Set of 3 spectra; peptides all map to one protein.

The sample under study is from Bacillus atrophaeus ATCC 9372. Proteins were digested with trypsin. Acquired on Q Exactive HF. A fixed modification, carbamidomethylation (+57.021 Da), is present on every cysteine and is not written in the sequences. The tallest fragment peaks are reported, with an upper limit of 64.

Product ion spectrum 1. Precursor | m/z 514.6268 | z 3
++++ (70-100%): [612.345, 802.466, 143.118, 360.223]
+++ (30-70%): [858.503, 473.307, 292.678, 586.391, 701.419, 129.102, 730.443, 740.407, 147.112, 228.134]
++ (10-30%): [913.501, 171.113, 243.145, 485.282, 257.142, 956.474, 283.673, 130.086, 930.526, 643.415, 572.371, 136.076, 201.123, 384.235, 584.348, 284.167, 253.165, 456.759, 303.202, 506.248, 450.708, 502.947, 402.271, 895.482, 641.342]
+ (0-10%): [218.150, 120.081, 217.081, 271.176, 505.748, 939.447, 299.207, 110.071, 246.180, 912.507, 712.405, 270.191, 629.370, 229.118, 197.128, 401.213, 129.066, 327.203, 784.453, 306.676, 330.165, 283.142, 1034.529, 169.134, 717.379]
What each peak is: 147.112 y1 +K | 246.180 y2 +V | 303.202 y3 +G | 360.223 y4 +G | 473.307 y5 +I | 586.391 y6 +L | 701.419 y7 +D | 802.466 y8 +T | 930.526 y9 +Q | 270.191 b2 +IR | 384.235 b3 +N | 257.142 b4²⁺ +E | 612.345 b5 +V | 306.676 b5²⁺ | 740.407 b6 +Q | 956.474 b8 +TD | 129.102 y1-H2O | 130.086 y1-NH3 | 784.453 y8-H2O | 912.507 y9-H2O | 913.501 y9-NH3 | 456.759 y9-H2O²⁺ | 253.165 b2-NH3 | 939.447 b8-NH3 | 584.348 a5 | 712.405 a6 | 143.118 int IG-CO | 171.113 int IG | 201.123 int EV-CO | 217.081 int TD | 228.134 int VQ | 229.118 int EV | 327.203 int IGGV | 330.165 int TDL
Interpretation: IRNEVQTDLIGGVK
Conf.: 0.99
Lower-ranked matches: none in contention

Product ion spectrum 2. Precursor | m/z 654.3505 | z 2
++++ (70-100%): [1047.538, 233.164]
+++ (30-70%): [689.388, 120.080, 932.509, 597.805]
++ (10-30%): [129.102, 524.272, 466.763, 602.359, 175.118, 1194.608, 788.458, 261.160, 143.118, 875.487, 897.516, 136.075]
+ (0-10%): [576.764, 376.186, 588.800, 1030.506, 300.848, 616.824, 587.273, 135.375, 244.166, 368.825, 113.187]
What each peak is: 175.118 y1 +R | 602.359 y5 | 689.388 y6 +S | 788.458 y7 +V | 875.487 y8 +S | 932.509 y9 +G | 466.763 y9²⁺ | 1047.538 y10 +D | 524.272 y10²⁺ | 1194.608 y11 +F | 597.805 y11²⁺ | 261.160 b2 +IF | 376.186 b3 +D | 1030.506 y10-NH3 | 588.800 y11-H2O²⁺ | 233.164 a2 | 120.080 Imm-F
Interpretation: IFDGSVSGKLER
Conf.: 0.99
Lower-ranked matches: none in contention

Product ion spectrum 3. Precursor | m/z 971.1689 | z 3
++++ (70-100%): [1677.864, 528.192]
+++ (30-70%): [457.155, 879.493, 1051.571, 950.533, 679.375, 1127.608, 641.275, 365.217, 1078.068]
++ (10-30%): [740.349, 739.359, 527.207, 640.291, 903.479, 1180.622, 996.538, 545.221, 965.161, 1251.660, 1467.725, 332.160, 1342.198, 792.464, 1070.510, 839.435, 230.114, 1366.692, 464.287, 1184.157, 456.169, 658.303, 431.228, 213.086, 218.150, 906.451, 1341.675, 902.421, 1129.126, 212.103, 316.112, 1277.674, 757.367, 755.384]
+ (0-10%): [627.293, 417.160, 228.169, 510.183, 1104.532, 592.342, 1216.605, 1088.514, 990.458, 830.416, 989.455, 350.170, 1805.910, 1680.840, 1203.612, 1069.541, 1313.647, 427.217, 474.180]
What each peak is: 218.150 y2 +AK | 365.217 y3 +F | 464.287 y4 +V | 592.342 y5 +Q | 679.375 y6 +S | 792.464 y7 +L | 879.493 y8 +S | 950.533 y9 +A | 1051.571 y10 +T | 1180.622 y11 +E | 1251.660 y12 +A | 1366.692 y13 +D | 1467.725 y14 +T | 1677.864 y16 +PL | 839.435 y16²⁺ | 903.479 y17²⁺ +K | 996.538 y19²⁺ +SV | 1078.068 y20²⁺ +Y | 1127.608 y21²⁺ +V | 1184.157 y22²⁺ +I | 1341.675 y25²⁺ +EDA | 230.114 b2 +QT | 474.180 b4 +ED | 545.221 b5 +A | 658.303 b6 +I | 757.367 b7 +V | 1069.541 y20-NH3²⁺ | 212.103 b2-H2O | 213.086 b2-NH3 | 456.169 b4-H2O | 457.155 b4-NH3 | 527.207 b5-H2O | 528.192 b5-NH3 | 640.291 b6-H2O | 641.275 b6-NH3 | 739.359 b7-H2O | 740.349 b7-NH3 | 902.421 b8-H2O | 989.455 b9-H2O | 990.458 b9-NH3 | 1088.514 b10-H2O | 1216.605 b11-H2O | 965.161 precursor-H2O³⁺ | 228.169 int VK | 316.112 int EDA | 332.160 int VYS-H2O | 350.170 int VYS | 417.160 int TEDA | 427.217 int PLTD
Interpretation: QTEDAIVYSVKPLTDAETASLSQVFAK
Conf.: 0.99
Lower-ranked matches: none in contention

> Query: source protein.
ATP synthase subunit delta (atpH, A0ABN3ZEQ1).

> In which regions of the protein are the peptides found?
QTEDAIVYSVKPLTDAETASLSQVFAK (105-131), IRNEVQTDLIGGVK (140-153), IFDGSVSGKLER (160-171).

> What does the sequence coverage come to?
Coverage = 53/181 residues = 29%.